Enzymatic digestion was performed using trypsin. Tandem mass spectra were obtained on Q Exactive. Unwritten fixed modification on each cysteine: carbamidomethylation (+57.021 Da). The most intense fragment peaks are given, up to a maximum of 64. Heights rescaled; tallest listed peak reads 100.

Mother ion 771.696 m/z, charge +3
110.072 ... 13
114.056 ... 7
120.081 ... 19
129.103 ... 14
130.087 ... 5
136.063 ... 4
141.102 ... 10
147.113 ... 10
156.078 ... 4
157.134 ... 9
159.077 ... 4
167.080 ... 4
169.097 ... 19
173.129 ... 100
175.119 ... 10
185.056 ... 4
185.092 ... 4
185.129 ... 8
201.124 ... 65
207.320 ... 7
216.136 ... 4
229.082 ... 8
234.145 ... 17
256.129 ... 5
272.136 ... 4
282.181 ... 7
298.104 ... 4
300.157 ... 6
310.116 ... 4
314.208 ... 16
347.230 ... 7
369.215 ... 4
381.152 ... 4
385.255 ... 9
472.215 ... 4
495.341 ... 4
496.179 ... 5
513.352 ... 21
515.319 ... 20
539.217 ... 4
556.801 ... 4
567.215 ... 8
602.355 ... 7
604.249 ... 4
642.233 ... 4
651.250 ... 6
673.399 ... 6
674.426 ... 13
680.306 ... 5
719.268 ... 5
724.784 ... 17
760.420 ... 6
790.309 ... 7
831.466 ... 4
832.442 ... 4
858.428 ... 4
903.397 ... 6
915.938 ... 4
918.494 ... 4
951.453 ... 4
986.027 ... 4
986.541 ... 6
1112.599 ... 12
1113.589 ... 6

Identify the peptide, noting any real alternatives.
SLLADAGDHPGS(ph)PPSASASPALSK (0.99)

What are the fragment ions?
110.072 [H immonium], 129.103 [y1-H2O], 130.087 [y1-NH3], 141.102 [int. PA-CO], 147.113 [y1], 157.134 [int. LA-CO], 159.077 [int. SA], 169.097 [int. PA], 173.129 [a2], 185.092 [int. PS], 185.129 [int. LA], 201.124 [b2], 216.136 [y2-H2O], 234.145 [y2], 256.129 [int. PSA], 282.181 [int. PAL], 300.157 [int. LAD], 310.116 [int. GDH], 314.208 [b3], 347.230 [y3], 369.215 [int. SPAL], 381.152 [int. AGDH], 515.319 [y5], 556.801 [y12++], 602.355 [y6], 673.399 [y7], 760.420 [y8], 831.466 [y9], 858.428 [y19-H3PO4++], 915.938 [y20-H3PO4++], 918.494 [y10], 951.453 [y21-H3PO4++], 1112.599 [y12]